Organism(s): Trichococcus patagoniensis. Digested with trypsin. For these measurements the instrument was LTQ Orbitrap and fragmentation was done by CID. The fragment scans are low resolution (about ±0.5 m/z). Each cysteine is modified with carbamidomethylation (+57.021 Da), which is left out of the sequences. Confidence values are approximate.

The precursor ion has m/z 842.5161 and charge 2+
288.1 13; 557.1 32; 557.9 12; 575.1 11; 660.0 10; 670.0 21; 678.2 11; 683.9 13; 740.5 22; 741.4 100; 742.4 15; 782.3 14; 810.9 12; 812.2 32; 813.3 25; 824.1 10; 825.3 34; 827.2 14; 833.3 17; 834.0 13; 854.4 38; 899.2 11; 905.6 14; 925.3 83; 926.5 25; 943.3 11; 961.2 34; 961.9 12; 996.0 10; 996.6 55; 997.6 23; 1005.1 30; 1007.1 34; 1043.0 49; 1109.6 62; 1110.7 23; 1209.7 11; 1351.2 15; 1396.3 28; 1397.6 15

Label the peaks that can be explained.
288.1: y2
683.9: y13++
740.5: y14++
741.4: y6
742.4: y6 isotope
833.3: p-H2O++
854.4: y7
943.3: b10
996.6: y9
997.6: y9 isotope
1109.6: y10
1110.7: y10 isotope

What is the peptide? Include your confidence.
GFLGTVIAAIPVKEIR (very high)

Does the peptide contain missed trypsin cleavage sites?
1; cleavage was missed after K13.

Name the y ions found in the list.
y2, y6, y7, y9, y10, y13 and y14.

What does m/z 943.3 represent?
For m/z 943.3, the assignment is b10: the first 10 residues (GFLGTVIAAI), charge 1+.